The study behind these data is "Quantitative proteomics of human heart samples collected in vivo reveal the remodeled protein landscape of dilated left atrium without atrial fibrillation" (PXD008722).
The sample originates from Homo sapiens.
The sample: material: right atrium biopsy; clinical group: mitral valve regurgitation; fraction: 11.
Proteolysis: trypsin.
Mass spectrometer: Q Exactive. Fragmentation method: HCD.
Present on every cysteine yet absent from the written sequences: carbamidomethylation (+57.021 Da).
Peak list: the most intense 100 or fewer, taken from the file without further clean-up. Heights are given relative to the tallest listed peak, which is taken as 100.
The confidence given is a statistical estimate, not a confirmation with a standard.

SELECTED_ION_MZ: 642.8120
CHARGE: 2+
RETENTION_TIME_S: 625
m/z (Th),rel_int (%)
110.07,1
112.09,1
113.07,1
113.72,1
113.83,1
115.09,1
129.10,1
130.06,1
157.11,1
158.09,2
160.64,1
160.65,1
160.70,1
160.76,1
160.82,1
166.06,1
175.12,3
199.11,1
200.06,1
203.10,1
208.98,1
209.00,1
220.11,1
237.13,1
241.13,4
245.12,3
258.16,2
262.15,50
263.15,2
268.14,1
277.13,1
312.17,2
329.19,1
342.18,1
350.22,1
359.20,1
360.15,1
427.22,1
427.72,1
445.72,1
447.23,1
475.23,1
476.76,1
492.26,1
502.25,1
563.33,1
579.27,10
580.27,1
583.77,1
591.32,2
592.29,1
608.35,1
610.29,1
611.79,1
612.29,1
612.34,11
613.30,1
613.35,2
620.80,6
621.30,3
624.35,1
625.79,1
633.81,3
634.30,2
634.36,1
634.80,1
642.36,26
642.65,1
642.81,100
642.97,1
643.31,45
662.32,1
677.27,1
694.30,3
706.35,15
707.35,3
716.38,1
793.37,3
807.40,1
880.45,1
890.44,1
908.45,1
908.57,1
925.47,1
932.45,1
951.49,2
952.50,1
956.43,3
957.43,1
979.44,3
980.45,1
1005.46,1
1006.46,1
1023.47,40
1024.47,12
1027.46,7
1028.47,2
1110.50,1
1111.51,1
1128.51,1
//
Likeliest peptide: TRAYVDTTDSR
Conf.: 0.99
Lower-ranked matches: none in contention
Mods: none | Molecular formula: C52H85N17O21 | Share of listed intensity explained: 81% | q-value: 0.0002 | Source protein: Titin (TTN, Q8WZ42) | Protein's organism: Homo sapiens | Precursor neutral mass: 1283.609 Da | Order not shown by the fragments: none
Identified fragments: 175.12 -> y1; 262.15 -> y2; 579.27 -> y5; 694.30 -> y6; 793.37 -> y7; 956.43 -> y8; 1027.46 -> y9; 592.29 -> y10 2+; 258.16 -> b2; 329.19 -> b3; 492.26 -> b4; 591.32 -> b5; 706.35 -> b6; 807.40 -> b7; 908.45 -> b8; 1023.47 -> b9; 1110.50 -> b10; 157.11 -> y1-H2O; 158.09 -> y1-NH3; 245.12 -> y2-NH3; 360.15 -> y3-NH3; 677.27 -> y6-NH3; 583.77 -> y10-NH3 2+; 241.13 -> b2-NH3; 312.17 -> b3-NH3; 475.23 -> b4-NH3; 890.44 -> b8-H2O; 445.72 -> b8-H2O 2+; 1005.46 -> b9-H2O; 563.33 -> a5; 880.45 -> a8; 633.81 -> prec-H2O 2+; 642.81 -> prec 2+; 203.10 -> int TT; 112.09 -> immonium R-NH3; 263.15 -> y2 M+1; 580.27 -> y5 M+1; 634.30 -> prec-H2O 2+ M+1; 634.80 -> prec-H2O 2+ M+2; 643.31 -> prec 2+ M+1; 707.35 -> b6 M+1; 957.43 -> y8 M+1; 1006.46 -> b9-H2O M+1; 1024.47 -> b9 M+1; 1028.47 -> y9 M+1; 1111.51 -> b10 M+1